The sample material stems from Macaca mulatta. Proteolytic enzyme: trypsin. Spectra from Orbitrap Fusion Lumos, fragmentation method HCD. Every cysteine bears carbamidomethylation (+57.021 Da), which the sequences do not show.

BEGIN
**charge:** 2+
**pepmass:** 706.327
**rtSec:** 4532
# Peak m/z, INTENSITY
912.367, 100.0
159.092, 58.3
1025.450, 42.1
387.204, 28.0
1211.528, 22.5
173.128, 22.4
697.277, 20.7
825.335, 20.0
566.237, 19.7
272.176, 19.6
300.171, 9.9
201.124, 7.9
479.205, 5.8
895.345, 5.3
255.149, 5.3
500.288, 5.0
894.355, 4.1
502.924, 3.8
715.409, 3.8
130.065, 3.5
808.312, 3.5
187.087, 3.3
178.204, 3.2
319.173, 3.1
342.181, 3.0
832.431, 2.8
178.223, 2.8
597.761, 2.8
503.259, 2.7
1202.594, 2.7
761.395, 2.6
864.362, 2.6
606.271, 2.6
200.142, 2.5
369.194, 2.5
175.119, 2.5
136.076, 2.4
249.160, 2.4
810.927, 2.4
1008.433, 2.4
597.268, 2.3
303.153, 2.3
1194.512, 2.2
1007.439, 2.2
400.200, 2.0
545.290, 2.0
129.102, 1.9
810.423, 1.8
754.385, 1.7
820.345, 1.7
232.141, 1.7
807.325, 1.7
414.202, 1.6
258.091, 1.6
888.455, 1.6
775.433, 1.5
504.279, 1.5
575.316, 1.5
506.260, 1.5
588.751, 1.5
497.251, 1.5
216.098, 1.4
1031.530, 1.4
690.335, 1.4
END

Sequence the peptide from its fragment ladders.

The precursor at m/z 706.327, charge 2+, has a neutral mass of 1410.639 Da.

Here is the y series, read from the C-terminus and starting from water plus a proton (19.018):
y1 175.119: +156.101 = R
y2 232.141: +57.022 = G
y3 319.173: +87.032 = S
y4 479.205: +160.032 = C(+57.02)
y5 566.237: +87.032 = S
y6 697.277: +131.040 = M
y7 825.335: +128.058 = Q
y8 912.367: +87.032 = S
y9 1025.450: +113.083 = L/I
y10 1211.528: +186.078 = W
Subtracting the last y ion from MH+: 200.12 = tentatively L/I + S, or T + V, order unknown

b ladder, starting at 1.007 for a proton, read from the N-terminus:
b2 201.124: +200.117 = tentatively L/I + S, or T + V, order unknown
b3 387.204: +186.080 = W
b4 500.288: +113.084 = L/I

Putting the steps together: {200.117}WLSQMSCSGR. This is not a full sequence. Each L may be isoleucine.

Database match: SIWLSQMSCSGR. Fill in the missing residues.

- SI: calculated 200.116, observed 200.117
Its calculated mass is 1410.638 Da, and the precursor gives 1410.639.

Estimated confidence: confident, 99%
Assigned peaks:
912.367 y8
159.092 imm(W)
1025.450 y9
387.204 b3
1211.528 y10
173.128 a2
697.277 y6
825.335 y7
566.237 y5
272.176 internal IW-CO
300.171 internal IW
201.124 b2
479.205 y4
895.345 y8-NH3
500.288 b4
894.355 y8-H2O
808.312 y7-NH3
319.173 y3
597.761 y10-NH3++
606.271 y10++
369.194 b3-H2O
175.119 y1
1008.433 y9-NH3
597.268 y10-H2O++
1194.512 y10-NH3
1007.439 y9-H2O
232.141 y2
807.325 y7-H2O
216.098 internal SQ
Looks chimeric with: GRQYQGHLAVTTHGLPCLAWASAQAK/4 at m/z 706.11, with y5 504.279, y6 575.316, b6 690.335, y7 761.395, y8 832.431, y11 1202.594